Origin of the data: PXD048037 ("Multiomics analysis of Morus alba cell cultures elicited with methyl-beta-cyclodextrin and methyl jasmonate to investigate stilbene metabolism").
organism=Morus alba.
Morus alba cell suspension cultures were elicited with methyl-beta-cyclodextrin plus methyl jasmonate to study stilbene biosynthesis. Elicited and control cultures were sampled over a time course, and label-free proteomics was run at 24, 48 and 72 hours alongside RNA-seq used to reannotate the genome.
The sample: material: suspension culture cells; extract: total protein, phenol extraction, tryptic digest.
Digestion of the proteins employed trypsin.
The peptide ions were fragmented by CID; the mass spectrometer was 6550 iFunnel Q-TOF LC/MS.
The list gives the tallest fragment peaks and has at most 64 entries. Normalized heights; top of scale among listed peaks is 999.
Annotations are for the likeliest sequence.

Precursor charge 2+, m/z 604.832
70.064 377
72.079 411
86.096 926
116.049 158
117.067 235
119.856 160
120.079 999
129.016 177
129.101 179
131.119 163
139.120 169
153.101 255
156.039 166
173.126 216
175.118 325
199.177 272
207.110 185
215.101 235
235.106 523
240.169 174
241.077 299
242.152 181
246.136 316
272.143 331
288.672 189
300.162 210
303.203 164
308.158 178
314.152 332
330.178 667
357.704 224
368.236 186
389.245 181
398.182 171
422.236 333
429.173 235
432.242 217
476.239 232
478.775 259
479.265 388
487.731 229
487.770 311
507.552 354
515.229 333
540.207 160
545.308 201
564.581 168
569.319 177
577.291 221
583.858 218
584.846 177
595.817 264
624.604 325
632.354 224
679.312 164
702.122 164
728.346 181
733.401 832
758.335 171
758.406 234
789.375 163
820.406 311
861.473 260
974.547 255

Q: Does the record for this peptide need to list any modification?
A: Negative.

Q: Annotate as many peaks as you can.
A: 303.203 = y3 | 432.242 = y4 | 632.354 = y6 | 733.401 = y7 | 861.473 = y8 | 974.547 = y9 | 487.770 = y9++ | 235.106 = b2 | 476.239 = b4 | 577.291 = b5 | 129.101 = y1-H2O | 422.236 = y8-H2O++ | 478.775 = y9-H2O++ | 479.265 = y9-NH3++ | 330.178 = b3-H2O | 207.110 = a2 | 595.817 = precursor-H2O++ | 72.079 = imm(V) | 86.096 = imm(L/I) | 120.079 = imm(F)

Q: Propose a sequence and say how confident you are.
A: FSLQTTVEGVK - firm

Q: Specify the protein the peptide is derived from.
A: CAP-Gly domain-containing protein (L484_000576, W9SEM1, Morus notabilis), residues 32 to 42; number of other genes with the same peptide: 1.

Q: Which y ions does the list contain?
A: y3, y4, y6, y7, y8 and y9.

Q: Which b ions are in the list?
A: b2, b4 and b5.

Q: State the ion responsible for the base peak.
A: m/z 120.079 is due to imm(F), that is, the immonium ion of phenylalanine.